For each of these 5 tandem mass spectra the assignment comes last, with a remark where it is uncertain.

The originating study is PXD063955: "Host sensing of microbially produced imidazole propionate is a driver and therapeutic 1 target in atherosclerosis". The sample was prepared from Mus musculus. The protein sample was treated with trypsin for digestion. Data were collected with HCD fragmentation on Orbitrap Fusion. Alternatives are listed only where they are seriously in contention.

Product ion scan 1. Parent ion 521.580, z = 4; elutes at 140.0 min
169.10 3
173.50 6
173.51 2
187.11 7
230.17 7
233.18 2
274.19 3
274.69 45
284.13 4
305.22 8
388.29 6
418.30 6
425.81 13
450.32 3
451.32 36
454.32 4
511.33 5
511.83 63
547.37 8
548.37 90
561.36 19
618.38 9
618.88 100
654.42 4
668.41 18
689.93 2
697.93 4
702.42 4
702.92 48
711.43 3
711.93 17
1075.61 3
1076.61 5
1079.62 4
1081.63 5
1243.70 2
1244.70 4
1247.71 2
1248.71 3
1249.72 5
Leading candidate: (+304.21)-LK(+304.21)GDVDVSLPK(+304.21), very strong, 99%
Formula: C76[13C]21H166N16[15N]6O26
Theoretical neutral mass: 2082.2870 Da
Taxon: Mus musculus
Order not fixed by the main ion series: none
Peak assignments: 618.88 [b(6)++]; 548.37 [y(2)]; 511.83 [b(4)++]; 702.92 [b(8)-H2O++]; 274.69 [y(2)++]; 451.32 [y(1)]; 561.36 [b(5)++]; 668.41 [b(7)++]; 711.93 [b(8)++]; 425.81 [b(2)++]; 305.22 [tag ion]; 187.11 [internal-VS]; 418.30 [b(1)]; 454.32 [b(3)++]; 169.10 [internal-VS-H2O]

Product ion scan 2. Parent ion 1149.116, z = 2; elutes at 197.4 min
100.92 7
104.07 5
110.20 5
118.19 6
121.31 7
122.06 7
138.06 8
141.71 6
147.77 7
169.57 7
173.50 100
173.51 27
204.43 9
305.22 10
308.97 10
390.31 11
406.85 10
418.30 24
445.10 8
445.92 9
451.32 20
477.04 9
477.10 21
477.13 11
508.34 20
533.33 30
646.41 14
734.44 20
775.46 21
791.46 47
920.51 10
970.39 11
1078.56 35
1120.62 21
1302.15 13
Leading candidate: (+304.21)-LDIETSDVSLEGPEGK(+304.21), strong, 90%
Formula: C87[13C]14H167N19[15N]4O36
Theoretical neutral mass: 2296.2295 Da
Taxon: Mus musculus
Order not fixed by the main ion series: T5-D7, S9-E11, P13-E14
Peak assignments: 791.46 [y(5)]; 1078.56 [b(7)]; 533.33 [b(2)]; 418.30 [b(1)]; 775.46 [b(4)]; 1120.62 [y(8)]; 508.34 [y(2)]; 451.32 [y(1)]; 734.44 [y(4)]; 646.41 [b(3)]; 390.31 [a(1)]; 305.22 [tag ion]

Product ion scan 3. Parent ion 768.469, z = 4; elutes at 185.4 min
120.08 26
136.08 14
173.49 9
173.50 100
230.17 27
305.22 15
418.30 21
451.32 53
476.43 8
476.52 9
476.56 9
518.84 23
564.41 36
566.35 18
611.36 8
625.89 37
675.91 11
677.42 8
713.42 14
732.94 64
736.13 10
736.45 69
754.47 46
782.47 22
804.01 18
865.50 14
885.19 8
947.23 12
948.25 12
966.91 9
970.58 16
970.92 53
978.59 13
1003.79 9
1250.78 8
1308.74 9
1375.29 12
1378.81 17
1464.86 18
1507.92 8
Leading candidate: (+304.21)-IK(+304.21)GEVDVDVPK(+304.21)LEGDLK(+304.21), very strong, 99%
Formula: C114[13C]28H240N24[15N]8O40
Theoretical neutral mass: 3069.8432 Da
Taxon: Mus musculus
Order not fixed by the main ion series: K2-E4, V5-D6, V7-D8, P10-K11, G14-D15
Peak assignments: 736.45 [y(4)]; 732.94 [b(8)++]; 451.32 [y(1)]; 754.47 [y(8)++]; 625.89 [b(6)++]; 564.41 [y(2)]; 518.84 [b(4)++]; 782.47 [b(9)++]; 418.30 [b(1)]; 804.01 [y(9)++]; 1464.86 [b(8)]; 305.22 [tag ion]; 865.50 [y(5)]; 978.59 [y(6)]; 736.13 [b(12)+++]; 1250.78 [b(6)]; 885.19 [y(16)+++]

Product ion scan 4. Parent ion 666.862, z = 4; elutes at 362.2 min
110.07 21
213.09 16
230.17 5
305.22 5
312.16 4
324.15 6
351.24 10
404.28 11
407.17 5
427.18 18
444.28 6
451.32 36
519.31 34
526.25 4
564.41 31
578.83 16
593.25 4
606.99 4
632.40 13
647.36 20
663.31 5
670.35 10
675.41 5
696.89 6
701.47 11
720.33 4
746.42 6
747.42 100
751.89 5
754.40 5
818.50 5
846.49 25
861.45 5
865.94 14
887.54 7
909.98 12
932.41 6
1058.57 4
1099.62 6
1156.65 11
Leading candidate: (+304.21)-VDIDVPDVDVHGPDWHLK(+304.21), very strong, 99%
Formula: C109[13C]14H188N26[15N]4O35
Theoretical neutral mass: 2663.4204 Da
Taxon: Mus musculus
Order not fixed by the main ion series: P13-D14
Peak assignments: 747.42 [b(4)]; 451.32 [y(1)]; 519.31 [b(2)]; 564.41 [y(2)]; 846.49 [b(5)]; 110.07 [imm H]; 647.36 [y(8)++]; 427.18 [internal-DVPD]; 213.09 [internal-PD]; 578.83 [y(7)++]; 632.40 [b(3)]; 909.98 [y(13)++]; 1156.65 [y(7)]; 701.47 [y(3)]; 404.28 [b(1)]; 351.24 [y(3)++]; 887.54 [y(4)]; 1099.62 [y(6)]; 324.15 [internal-WH]; 444.28 [y(4)++]; 696.89 [y(9)++]; 305.22 [tag ion]; 407.17 [internal-HGPD]; 754.40 [y(10)++]; 663.31 [internal-PDVDVH]; 818.50 [a(5)]; 861.45 [y(12)++]; 312.16 [internal-DVP]; 1058.57 [b(7)]; 606.99 [y(13)+++]; 526.25 [internal-PDVDV]

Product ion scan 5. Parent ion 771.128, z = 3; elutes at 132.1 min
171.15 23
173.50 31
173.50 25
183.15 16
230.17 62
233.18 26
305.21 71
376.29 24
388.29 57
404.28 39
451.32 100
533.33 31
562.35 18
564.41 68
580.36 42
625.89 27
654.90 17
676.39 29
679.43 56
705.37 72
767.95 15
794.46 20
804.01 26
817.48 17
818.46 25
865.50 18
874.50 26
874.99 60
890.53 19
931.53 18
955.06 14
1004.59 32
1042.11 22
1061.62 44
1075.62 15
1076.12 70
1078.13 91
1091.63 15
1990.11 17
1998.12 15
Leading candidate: (+304.21)-VEGDIK(+304.21)GPEVDIK(+304.21), very weak, 35% / (+304.21)-VEGDLK(+304.21)GPEVDIK(+304.21), very weak, 35% / (+304.21)-VEGDLK(+304.21)GPDIDIK(+304.21), very weak, 25%
Peak assignments (top candidate): 451.32 [y(1)]; 705.37 [b(4)]; 305.21 [tag ion]; 564.41 [y(2)]; 679.43 [y(3)]; 1061.62 [y(7)]; 404.28 [b(1)]; 1004.59 [y(6)]; 533.33 [b(2)]; 625.89 [b(6)++]; 804.01 [y(9)++]; 874.50 [b(11)++]; 818.46 [b(5)]; 376.29 [a(1)]; 562.35 [a(3)]